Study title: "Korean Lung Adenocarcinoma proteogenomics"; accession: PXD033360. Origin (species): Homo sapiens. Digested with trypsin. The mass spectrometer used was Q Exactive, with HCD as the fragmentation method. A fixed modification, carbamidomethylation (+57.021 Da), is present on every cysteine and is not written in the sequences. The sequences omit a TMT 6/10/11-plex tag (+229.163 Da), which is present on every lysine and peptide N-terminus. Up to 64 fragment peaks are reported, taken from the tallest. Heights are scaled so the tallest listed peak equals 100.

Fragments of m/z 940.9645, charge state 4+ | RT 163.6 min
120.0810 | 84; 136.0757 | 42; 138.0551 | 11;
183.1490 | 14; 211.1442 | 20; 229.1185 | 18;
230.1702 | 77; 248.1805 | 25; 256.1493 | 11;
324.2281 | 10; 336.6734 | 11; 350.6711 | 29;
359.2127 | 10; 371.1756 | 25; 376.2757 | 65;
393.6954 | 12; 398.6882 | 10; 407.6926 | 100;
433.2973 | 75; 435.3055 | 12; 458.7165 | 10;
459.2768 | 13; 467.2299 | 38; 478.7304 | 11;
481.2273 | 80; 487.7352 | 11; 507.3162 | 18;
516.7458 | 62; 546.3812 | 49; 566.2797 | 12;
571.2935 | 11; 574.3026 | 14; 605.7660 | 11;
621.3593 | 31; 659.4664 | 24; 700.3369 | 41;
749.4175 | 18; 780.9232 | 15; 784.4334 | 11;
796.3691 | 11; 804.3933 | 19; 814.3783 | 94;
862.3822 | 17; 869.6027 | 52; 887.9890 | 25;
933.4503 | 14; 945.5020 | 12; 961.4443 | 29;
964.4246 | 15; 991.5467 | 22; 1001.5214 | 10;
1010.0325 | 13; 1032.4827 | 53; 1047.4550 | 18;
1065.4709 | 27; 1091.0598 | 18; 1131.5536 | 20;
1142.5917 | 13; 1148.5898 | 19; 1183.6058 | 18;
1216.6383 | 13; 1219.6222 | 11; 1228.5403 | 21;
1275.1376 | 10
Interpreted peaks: 120.0810 = immonium F | 136.0757 = immonium Y | 230.1702 = tag ion | 359.2127 = b1 | 376.2757 = y1 | 507.3162 = y2 | 571.2935 = b3-CH4SO | 621.3593 = y3 | 700.3369 = b4-CH4SO | 749.4175 = y4 | 780.9232 = y11^2 | 814.3783 = b5-CH4SO | 887.9890 = y13^2 | 945.5020 = y14^2 | 961.4443 = b6-CH4SO | 991.5467 = y6 | 1032.4827 = b7-CH4SO | 1091.0598 = y16^2 | 1131.5536 = b8-CH4SO | 1183.6058 = y18^2 | 1275.1376 = y20-NH3^2
Candidates:
  EM(+15.99)EENFAVEAANYQDTIGRLQDEIQNMK	90%
Formula: C154[13C]8H256N40[15N]2O56S2 | Calculated mass: 3759.8126 Da | Mass error: +4.3 ppm | From protein: Vimentin (VIM, P08670) | Position in protein: 346-373 | Residues whose order the peaks leave open: M2-A10, A11-N12, Y13-Q14, T16-I17, G18-D22, E23-I24